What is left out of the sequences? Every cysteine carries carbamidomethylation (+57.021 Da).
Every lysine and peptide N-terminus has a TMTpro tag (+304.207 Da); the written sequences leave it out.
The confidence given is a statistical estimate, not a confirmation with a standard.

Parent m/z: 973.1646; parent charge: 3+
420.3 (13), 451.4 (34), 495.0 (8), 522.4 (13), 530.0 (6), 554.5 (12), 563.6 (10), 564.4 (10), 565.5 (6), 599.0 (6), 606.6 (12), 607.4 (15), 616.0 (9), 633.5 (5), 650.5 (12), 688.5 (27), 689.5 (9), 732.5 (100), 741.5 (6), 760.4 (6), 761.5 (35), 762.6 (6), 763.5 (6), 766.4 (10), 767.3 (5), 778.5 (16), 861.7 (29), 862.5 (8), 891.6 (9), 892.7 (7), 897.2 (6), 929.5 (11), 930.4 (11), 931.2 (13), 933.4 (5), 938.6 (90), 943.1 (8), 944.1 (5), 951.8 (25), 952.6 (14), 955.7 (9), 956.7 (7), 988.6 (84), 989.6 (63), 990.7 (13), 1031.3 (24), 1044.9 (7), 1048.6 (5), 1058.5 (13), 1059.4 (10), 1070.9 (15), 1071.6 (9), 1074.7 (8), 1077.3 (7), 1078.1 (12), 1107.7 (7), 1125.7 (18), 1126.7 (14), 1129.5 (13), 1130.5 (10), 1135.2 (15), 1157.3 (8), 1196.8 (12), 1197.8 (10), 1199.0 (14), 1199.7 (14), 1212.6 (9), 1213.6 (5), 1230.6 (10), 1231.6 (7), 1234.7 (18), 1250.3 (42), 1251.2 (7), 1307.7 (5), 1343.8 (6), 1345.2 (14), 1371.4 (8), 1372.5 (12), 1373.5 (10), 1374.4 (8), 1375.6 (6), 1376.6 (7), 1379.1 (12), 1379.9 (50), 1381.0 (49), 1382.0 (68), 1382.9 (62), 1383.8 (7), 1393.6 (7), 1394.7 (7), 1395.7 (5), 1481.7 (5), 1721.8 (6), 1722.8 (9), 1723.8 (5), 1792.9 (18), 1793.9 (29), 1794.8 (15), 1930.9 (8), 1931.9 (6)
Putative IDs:
- DWCYEATYSQLAHPIQQAK 99%
Modifications: only the fixed ones
Molecular formula: C119[13C]14H199N29[15N]4O38S
Error: -0.2 ppm
Explained intensity: 37%
Cleavages seen: 15 of 18
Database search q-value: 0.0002
Source protein: Mitochondrial import inner membrane translocase subunit TIM44 (TIMM44, O43615)
Neutral mass: 2916.472 Da
Assignments:
451.4	y1
522.4	y2
650.5	y3
778.5	y4
891.6	y5
988.6	y6
495.0	y6^2
1125.7	y7
1196.8	y8
599.0	y8^2
930.4	y14^2
420.3	b1
766.4	b3
929.5	b4
1058.5	b5
1129.5	b6
1230.6	b7
616.0	b7^2
1393.6	b8
1721.8	b11
861.7	b11^2
1792.9	b12
897.2	b12^2
1070.9	b15^2
1199.0	b17^2
633.5	y3-17
760.4	y4-18
761.5	y4-17
1107.7	y7-18
1212.6	b7-18
563.6	y7^2 or y12^3
762.6	y4-17 isotope
767.3	b3 isotope
989.6	y6 isotope
1059.4	b5 isotope
1126.7	y7 isotope
1130.5	b6 isotope
1197.8	y8 isotope
1213.6	b7-18 isotope
1231.6	b7 isotope

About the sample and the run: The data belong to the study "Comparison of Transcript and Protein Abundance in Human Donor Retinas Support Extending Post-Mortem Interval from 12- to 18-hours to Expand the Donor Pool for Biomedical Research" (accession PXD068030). The sample derives from Homo sapiens. Experimental condition: material: retina (macular punch inferior to fovea); mixed in multiplex: post-mortem interval 12 h and 18 h, 7 donors; fraction: high pH fraction 29% acetonitrile. Digestion was done with trypsin. Run on Orbitrap Eclipse, fragmented with CID. Low-resolution MS/MS; allow 0.5 m/z on fragment masses.